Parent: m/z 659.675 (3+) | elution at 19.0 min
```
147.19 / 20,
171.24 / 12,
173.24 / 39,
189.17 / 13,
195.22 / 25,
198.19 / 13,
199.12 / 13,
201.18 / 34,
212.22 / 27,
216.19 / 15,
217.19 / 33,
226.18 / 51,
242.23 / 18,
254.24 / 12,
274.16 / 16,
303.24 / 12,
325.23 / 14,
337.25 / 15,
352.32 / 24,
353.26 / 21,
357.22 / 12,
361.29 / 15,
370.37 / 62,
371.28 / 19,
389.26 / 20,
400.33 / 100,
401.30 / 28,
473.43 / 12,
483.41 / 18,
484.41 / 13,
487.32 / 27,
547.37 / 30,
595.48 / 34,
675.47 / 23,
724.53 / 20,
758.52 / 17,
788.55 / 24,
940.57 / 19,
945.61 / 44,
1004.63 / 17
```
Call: KLQPQYSQSELQM[+15.9949]PGVK [confident, 99%]
Mods: oxidation on M13; Formula: C86H141N23O28S; Calculated monoisotopic mass: 1976.0037 Da; Bond coverage: 10 of 16; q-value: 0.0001; Protein: Hexamerin 70c (Hex70c, A0A8U1C2Y4); Protein positions: 436-452; Protein's organism: Apis mellifera; Observed mass: 1976.003 Da
Identified fragments:
| m/z | ion |
|---|---|
| 147.19 | y1 |
| 303.24 | y3 |
| 400.33 | y4 |
| 547.37 | y5 |
| 675.47 | y6 |
| 788.55 | y7 |
| 1004.63 | y9 |
| 242.23 | b2 |
| 370.37 | b3 |
| 758.52 | b6 |
| 487.32 | b8(2+) |
| 352.32 | b3-H2O |
| 595.48 | b5 or b10(2+) |
| 371.28 | b3 iso1 |
| 401.30 | y4 iso1 |

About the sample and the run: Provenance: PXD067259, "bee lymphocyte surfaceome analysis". Species sampled: Apis mellifera. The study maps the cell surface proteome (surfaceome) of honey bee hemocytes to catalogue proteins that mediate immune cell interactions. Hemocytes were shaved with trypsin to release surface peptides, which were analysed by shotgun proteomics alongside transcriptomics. The sample: material: hemocytes; extract: cell-surface tryptic shaving peptides. The digest was prepared with trypsin. Data were collected with HCD fragmentation on Orbitrap Exploris 240. The fragment scans are low resolution (about ±0.5 m/z).